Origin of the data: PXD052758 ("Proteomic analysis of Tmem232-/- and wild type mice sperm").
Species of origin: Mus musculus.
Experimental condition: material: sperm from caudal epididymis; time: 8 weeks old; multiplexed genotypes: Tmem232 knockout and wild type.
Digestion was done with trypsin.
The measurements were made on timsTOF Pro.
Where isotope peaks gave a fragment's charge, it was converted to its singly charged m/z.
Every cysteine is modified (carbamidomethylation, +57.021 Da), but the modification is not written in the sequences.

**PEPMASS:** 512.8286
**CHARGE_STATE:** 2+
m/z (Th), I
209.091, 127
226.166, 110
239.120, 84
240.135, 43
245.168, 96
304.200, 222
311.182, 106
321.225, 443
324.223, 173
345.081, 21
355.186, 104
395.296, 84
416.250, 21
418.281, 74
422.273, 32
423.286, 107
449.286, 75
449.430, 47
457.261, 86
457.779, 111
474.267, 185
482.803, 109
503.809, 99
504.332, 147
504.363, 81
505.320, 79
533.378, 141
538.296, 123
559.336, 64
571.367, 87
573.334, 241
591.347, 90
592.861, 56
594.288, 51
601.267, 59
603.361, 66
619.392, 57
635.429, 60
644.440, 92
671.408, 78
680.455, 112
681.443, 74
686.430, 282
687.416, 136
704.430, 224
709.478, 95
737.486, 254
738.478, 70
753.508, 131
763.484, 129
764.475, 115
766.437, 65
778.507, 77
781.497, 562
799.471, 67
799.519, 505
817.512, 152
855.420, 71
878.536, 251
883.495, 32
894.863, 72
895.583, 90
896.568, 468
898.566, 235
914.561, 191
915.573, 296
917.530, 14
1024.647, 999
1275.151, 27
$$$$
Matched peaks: none
Best hit: not identified
Precursor neutral mass: 1023.643 Da